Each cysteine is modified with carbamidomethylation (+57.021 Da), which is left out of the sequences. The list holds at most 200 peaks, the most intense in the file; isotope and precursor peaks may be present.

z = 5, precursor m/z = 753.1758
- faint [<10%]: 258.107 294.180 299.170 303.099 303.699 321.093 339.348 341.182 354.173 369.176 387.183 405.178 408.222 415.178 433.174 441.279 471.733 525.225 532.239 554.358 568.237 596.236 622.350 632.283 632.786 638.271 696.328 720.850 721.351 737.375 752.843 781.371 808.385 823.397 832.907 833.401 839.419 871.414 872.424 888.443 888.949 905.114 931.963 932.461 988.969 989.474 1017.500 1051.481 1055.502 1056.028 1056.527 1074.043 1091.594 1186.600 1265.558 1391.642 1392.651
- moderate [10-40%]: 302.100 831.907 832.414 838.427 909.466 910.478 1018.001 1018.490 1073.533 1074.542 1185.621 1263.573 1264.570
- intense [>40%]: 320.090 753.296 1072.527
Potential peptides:
1. ADDLQETSSDIKQAILGNSITAVKPDNESSKEETK, 0.90
PTMs: none | Molecular formula: C156H261N43O64 | Monoisotopic mass: 3760.8491 Da | Mass error: -1.7 ppm | Share of listed intensity explained: 29% | Protein: TcaA 4th domain-containing protein (SMU_502, Q8DVI6) | Organism: Streptococcus mutans | Observed mass: 3760.843 Da
Identified fragments:
1051.481 → y9
1263.573 → y11 +PD
632.283 → y11++
1391.642 → y12 +K
696.328 → y12++
781.371 → y14++ +AV
831.907 → y15++ +T
888.443 → y16++ +I
931.963 → y17++ +S
988.969 → y18++ +N
1017.500 → y19++ +G
302.100 → b3 +ADD
415.178 → b4 +L
808.385 → b15++
823.397 → y15-NH3++
525.225 → b5-H2O
387.183 → a4
341.182 → internal KPD
441.279 → internal IKQA
632.786 → y11++ 13C
832.414 → y15++ 13C
888.949 → y16++ 13C
932.461 → y17++ 13C
989.474 → y18++ 13C
1018.001 → y19++ 13C
1264.570 → y11 13C
1392.651 → y12 13C

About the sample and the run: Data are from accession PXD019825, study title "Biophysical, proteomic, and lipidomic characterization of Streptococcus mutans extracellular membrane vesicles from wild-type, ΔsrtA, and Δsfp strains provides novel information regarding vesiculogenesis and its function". Origin (species): Streptococcus mutans serotype C. The sample: material: cytoplasmic membrane; medium: Terleckyj defined medium; genotype: srtA deletion. Enzyme: trypsin. The peptides were measured on Q Exactive HF.